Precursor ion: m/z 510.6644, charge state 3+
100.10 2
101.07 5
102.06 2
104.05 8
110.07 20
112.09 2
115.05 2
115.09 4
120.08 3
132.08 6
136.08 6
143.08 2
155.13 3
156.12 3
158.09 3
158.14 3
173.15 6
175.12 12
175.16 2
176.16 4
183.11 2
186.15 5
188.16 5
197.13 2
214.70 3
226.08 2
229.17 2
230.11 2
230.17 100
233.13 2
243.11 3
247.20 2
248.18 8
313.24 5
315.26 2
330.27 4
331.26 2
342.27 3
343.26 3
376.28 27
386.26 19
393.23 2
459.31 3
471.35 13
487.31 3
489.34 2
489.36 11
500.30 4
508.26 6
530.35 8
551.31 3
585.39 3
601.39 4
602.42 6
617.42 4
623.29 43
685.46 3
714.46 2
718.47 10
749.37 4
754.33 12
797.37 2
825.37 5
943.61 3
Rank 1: LK(+229.16)NQVTQLK(+229.16) [strong, 90%]
Elemental formula: C63[13C]8H126N16[15N]2O18 | Share of listed intensity explained: 38% | Protein match: C-1-tetrahydrofolate synthase, cytoplasmic (MTHFD1, P11586) | Residues: 20-28 | Taxon: Homo sapiens | Residues the ladder does not order: L1-K2, Q4-V5
Marked peaks:
376.28 y1+
489.36 y2+
617.42 y3+
718.47 y4+
471.35 b2+
585.39 b3+
101.07 imm. Q
230.17 cleaved tag

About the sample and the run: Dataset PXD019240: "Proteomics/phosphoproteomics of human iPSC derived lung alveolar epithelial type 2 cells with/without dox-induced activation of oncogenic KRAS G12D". Organism of origin: Homo sapiens. The sample: strain: iPSC line with NKX2-1 GFP and SFTPC tdTomato reporters; material: iPSC-derived alveolar epithelial type 2 cells; genotype: doxycycline-inducible KRAS G12D in AAVS1; extract: whole proteome; tmt mix: doxycycline vs vehicle. Protein digestion was performed with trypsin. The experiment used Q Exactive HF-X as its mass spectrometer. Charge deconvolution was applied to those fragments whose charge was readable.